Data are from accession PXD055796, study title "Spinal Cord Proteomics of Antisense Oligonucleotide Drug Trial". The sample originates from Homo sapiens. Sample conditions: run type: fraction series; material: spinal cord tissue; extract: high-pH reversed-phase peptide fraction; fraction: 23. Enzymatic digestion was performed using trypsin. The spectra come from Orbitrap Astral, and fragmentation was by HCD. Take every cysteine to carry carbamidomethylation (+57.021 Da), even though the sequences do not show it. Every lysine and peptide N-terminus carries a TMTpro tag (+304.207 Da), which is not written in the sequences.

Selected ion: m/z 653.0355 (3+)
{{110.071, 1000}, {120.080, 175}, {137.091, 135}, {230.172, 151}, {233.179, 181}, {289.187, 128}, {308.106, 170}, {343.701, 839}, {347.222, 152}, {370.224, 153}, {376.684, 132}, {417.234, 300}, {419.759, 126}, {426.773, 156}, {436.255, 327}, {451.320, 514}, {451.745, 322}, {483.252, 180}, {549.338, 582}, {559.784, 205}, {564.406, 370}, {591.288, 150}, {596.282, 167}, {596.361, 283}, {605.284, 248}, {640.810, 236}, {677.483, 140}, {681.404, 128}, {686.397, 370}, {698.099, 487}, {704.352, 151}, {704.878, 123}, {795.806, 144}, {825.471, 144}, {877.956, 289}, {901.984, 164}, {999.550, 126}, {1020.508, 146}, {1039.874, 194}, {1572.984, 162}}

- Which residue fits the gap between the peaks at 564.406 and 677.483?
  They sit 113.077 apart, and that matches leucine or isoleucine (L/I) (residue mass 113.084).

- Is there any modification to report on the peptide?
  The answer is no.

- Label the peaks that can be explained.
  451.320 -> y1+, 564.406 -> y2+, 677.483 -> y3+, 704.878 -> y9++, 436.255 -> b1+, 549.338 -> b2+, 686.397 -> b3+, 343.701 -> b3++, 417.234 -> b4++, 605.284 -> b7++, 640.810 -> b8++, 596.282 -> b7-H2O++, 308.106 -> int(FC), 110.071 -> immonium H, 120.080 -> immonium F

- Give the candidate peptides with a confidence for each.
  MIHFCSEALLK (confidence 0.99)

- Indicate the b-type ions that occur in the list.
  b1, b2, b3, b4, b7 and b8.

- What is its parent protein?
  E3 ubiquitin-protein ligase HECTD1 (HECTD1, Q9ULT8), residues 551 to 561.

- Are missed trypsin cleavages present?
  Zero missed sites.